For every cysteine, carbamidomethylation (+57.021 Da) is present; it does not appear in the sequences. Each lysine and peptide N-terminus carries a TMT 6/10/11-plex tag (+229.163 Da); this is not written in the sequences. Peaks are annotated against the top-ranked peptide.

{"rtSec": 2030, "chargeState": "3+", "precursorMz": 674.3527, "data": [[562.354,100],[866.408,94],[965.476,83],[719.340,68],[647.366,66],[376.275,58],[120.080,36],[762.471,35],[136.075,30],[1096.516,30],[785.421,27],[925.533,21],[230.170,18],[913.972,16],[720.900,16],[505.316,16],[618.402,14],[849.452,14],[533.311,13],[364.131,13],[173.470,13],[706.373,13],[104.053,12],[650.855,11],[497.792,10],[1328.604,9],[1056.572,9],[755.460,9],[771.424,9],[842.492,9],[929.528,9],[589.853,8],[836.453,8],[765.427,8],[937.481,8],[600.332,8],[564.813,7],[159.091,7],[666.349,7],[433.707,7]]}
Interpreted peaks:
* 376.275 = y_1
* 562.354 = y_2
* 762.471 = y_4
* 925.533 = y_5
* 1056.572 = y_6
* 719.340 = b_5
* 866.408 = b_6
* 965.476 = b_7
* 1096.516 = b_8
* 1328.604 = b_10-H2O
* 937.481 = a_7
* 104.053 = imm M
* 120.080 = imm F
* 136.075 = imm Y
* 159.091 = imm W
* 230.170 = whole tag
Peptide candidates:
1) SAESDFVMYSLWK - secure
Mods: only the fixed ones | Formula: C88[13C]8H143N17[15N]2O26S | Matched intensity: 65% | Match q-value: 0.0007 | Protein: General negative regulator of transcription subunit 1 (CTHT_0042750, G0SAL9) | Protein positions: 531-543 | Protein's organism: Chaetomium thermophilum | Stretches of unproven order: S1-D5, S10-L11

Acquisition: The origin of the sample is Thermochaetoides thermophila. Mycelium ground in liquid nitrogen, phenol extraction, trypsin digestion, TMT-10plex labelling, high-pH reversed-phase fractionation; HILIC glycopeptide enrichment with PNGase F deglycosylation; nanoLC-MS/MS data-dependent acquisition on Orbitrap. Digestion was done with trypsin. Tandem mass spectra were obtained on Q Exactive Plus by means of HCD fragmentation.